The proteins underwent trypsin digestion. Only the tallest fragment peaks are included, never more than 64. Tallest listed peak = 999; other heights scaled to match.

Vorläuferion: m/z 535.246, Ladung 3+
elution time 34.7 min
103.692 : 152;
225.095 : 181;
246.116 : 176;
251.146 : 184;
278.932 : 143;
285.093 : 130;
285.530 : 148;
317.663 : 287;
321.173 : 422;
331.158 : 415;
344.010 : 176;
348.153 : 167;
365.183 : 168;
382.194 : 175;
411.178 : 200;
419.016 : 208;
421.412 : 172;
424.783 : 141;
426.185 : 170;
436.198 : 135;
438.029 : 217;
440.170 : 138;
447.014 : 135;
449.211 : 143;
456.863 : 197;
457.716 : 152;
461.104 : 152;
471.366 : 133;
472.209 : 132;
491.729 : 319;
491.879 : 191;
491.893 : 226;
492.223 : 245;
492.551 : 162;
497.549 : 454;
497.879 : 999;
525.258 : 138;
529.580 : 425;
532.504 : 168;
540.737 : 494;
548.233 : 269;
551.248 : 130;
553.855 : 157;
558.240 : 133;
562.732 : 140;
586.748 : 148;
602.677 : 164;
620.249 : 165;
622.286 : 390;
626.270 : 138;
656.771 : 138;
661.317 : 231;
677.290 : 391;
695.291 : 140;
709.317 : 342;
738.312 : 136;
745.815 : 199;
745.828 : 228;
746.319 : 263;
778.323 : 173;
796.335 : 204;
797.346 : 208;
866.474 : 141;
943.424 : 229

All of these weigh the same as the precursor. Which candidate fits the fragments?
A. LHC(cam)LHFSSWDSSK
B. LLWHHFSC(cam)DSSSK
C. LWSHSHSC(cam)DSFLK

It is A, LHC(cam)LHFSSWDSSK.

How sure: 99%
Peak labels:
251.146  b2
321.173  y3
331.158  b5^2
411.178  b3
436.198  y4
472.209  y8^2
491.729  b8^2
497.549  y12^3
529.580  precursor-17^3
540.737  y9^2
548.233  internal HC(cam)LH
622.286  y5
661.317  b5
677.290  y11^2
709.317  y6
745.828  y12^2
778.323  y7-18
796.335  y7
943.424  y8